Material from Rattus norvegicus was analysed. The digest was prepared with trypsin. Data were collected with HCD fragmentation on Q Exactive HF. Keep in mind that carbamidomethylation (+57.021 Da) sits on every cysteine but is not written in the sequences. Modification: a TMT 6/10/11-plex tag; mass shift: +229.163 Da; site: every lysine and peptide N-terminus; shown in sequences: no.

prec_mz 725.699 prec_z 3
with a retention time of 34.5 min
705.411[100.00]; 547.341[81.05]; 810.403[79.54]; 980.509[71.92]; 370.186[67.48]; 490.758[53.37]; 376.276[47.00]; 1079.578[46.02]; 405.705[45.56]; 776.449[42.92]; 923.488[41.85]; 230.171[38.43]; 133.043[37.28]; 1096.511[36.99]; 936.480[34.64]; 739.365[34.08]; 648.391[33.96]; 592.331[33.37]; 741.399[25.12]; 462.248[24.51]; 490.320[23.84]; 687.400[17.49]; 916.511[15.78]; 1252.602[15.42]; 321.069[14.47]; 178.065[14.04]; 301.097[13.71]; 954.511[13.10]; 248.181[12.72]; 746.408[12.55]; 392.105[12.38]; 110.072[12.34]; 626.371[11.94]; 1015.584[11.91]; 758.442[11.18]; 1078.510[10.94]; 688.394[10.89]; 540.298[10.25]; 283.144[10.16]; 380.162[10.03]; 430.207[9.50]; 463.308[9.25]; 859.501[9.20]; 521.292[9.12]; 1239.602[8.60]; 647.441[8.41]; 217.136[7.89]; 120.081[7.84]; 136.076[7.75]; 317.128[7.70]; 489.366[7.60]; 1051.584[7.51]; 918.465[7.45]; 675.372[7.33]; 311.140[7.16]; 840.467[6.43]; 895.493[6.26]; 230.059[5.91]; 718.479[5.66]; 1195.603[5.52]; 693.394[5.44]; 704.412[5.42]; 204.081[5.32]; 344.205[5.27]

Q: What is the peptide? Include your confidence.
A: YGAAM(+15.99)ALGVCCAGTGNK
Match probability: 0.99

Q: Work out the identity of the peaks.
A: 133.043 [imm(C(cam))]; 136.076 [imm(Y)]; 230.171 [tag ion]; 317.128 [internal GVC]; 321.069 [internal CC]; 344.205 [y5-H2O²⁺]; 376.276 [y1]; 392.105 [internal CCA]; 490.320 [y2]; 521.292 [b3]; 547.341 [y3]; 592.331 [b4]; 648.391 [y4]; 675.372 [b5-CH4SO]; 687.400 [y5-H2O]; 705.411 [y5]; 739.365 [b5]; 746.408 [b6-CH4SO]; 758.442 [y6-H2O]; 776.449 [y6]; 810.403 [b6]; 895.493 [a7]; 916.511 [b8-CH4SO]; 918.465 [y7-H2O]; 923.488 [b7]; 936.480 [y7]; 980.509 [b8]; 1015.584 [b9-CH4SO]; 1051.584 [a9]; 1079.578 [b9]; 1096.511 [y8]; 1239.602 [b10]; 1252.602 [y10]

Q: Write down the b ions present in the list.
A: b3, b4, b5, b6, b7, b8, b9 and b10.

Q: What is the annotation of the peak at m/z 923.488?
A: Identity of m/z 923.488: b7 - the first 7 residues (YGAAMAL), charge 1+.

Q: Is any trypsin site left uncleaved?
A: The peptide contains none.

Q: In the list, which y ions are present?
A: y1, y2, y3, y4, y5, y6, y7, y8 and y10.